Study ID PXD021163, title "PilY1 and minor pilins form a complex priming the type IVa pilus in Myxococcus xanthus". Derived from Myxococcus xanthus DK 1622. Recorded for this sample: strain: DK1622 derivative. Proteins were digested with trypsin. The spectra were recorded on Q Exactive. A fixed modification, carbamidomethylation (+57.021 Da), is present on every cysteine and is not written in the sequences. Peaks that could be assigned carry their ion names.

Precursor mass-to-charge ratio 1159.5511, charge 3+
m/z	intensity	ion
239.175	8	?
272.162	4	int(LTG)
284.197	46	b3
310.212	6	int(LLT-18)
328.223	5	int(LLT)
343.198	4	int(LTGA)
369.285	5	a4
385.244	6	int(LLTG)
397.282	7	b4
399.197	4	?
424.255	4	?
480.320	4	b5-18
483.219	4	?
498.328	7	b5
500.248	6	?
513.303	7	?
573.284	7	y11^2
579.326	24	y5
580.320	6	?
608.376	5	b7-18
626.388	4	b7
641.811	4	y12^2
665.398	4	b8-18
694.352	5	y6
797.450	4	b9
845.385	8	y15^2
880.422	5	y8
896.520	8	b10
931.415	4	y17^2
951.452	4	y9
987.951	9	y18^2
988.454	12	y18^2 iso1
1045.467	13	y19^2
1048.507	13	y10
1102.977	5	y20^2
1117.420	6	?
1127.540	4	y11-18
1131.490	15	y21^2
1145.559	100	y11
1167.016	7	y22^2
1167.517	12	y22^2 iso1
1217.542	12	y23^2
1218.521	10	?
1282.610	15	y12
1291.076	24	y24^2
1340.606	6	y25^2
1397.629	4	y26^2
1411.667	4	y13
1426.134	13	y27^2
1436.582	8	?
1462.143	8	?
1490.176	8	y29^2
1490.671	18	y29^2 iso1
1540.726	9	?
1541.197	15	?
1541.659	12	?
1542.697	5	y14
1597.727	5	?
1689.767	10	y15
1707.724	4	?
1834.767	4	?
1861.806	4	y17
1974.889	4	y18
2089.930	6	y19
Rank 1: AVLLTGAGNVFTAGN[Deamidated]DIGDFMEHPPAGEDSAVFR - firm
PTMs: deamidation on N15 | Theoretical neutral mass: 3475.6354 Da | Error: -1.1 ppm | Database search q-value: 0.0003 | Protein match: Enoyl-CoA hydratase/isomerase family protein (MXAN_7157, Q1CWF3) | Position in protein: 50-83 | Species: Myxococcus xanthus | Stretches of unproven order: A1-L3, G6-A7, G18-D19, G27-E28, S30-R34